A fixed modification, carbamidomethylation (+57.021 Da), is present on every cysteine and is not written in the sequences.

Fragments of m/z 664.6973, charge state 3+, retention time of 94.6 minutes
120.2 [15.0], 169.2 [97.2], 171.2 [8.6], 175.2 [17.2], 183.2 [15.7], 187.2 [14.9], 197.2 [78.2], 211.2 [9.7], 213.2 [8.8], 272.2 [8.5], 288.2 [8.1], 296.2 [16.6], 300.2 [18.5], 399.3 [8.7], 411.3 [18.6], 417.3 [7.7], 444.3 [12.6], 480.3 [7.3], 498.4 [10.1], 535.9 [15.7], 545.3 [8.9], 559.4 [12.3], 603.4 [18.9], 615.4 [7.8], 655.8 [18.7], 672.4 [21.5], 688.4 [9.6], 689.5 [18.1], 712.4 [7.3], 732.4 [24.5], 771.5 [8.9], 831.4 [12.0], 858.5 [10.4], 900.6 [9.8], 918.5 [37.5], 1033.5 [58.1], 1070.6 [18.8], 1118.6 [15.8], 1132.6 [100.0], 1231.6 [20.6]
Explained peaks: {"175.2": "y1", "288.2": "y2", "444.3": "y4", "559.4": "y5", "672.4": "y6", "771.5": "y7", "858.5": "y8", "1070.6": "y10", "535.9": "y10^2", "689.5": "y13^2", "300.2": "b2", "399.3": "b3", "615.4": "b5", "712.4": "b6", "900.6": "b17-H2O^2", "272.2": "a2"}
Rank 1: LWVSEPPLPDSVIDVGLR [99%]
Chemical formula: C92H146N22O27; Calculated mass: 1991.0728 Da; Mass error: -1.4 ppm

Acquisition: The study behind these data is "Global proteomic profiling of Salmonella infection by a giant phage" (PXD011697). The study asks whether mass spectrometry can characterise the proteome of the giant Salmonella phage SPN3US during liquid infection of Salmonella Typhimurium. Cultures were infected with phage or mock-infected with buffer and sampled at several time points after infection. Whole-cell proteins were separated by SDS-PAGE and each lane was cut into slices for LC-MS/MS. Sample details: organism: Salmonella enterica serovar Typhimurium; material: cells; medium: M9CA medium with glucose. Protein cleavage by trypsin. Note that the instrument was Orbitrap Fusion Lumos. Low-resolution MS/MS; allow 0.5 m/z on fragment masses.